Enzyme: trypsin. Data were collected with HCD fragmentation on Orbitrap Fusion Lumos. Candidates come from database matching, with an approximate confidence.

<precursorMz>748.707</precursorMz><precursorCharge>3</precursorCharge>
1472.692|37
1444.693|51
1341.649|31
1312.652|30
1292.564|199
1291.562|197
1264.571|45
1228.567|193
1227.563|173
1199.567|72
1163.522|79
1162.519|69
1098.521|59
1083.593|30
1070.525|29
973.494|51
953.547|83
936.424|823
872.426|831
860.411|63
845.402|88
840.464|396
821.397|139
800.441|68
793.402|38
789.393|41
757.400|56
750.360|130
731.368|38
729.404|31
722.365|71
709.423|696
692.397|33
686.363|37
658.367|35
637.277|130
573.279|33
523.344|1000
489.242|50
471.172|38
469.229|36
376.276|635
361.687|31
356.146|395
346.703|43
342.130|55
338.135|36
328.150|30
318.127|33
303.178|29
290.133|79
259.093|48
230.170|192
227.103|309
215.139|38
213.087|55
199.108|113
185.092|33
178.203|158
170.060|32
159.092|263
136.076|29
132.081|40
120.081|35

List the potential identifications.
M[+15.9949]REFGIADPEEIMWFK[+229.1629]
Confidence in the match: confident

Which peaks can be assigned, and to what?
mz,ion
120.081,F immonium
159.092,W immonium
185.092,internal-DP-CO
199.108,internal-PE-CO
213.087,internal-DP
227.103,internal-PE
230.170,intact tag
259.093,internal-EE
290.133,internal-MW-CO
318.127,internal-MW
338.135,internal-PEE-H2O
342.130,internal-DPE
346.703,y3-NH3²⁺
356.146,internal-PEE
376.276,y1
469.229,internal-PEEI
471.172,internal-DPEE
523.344,y2
573.279,b5-CH4SO
637.277,b5
686.363,b6-CH4SO
692.397,y3-NH3
709.423,y3
722.365,a6
750.360,b6
757.400,b7-CH4SO
793.402,a7
821.397,b7
840.464,y4
872.426,b8-CH4SO
936.424,b8
953.547,y5
1098.521,b10-CH4SO
1162.519,b10
1163.522,b10+i
1227.563,b11-CH4SO
1228.567,b11-CH4SO+i
1291.562,b11
1292.564,b11+i

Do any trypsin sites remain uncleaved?
1 missed: after R2.

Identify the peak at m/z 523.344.
m/z 523.344 = y2; the last 2 residues (FK), charge 1+.

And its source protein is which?
Peroxisomal acyl-coenzyme A oxidase 1 (Acox1, Q9R0H0), residues 74 to 89; the same sequence is also encoded elsewhere (other genes: 1).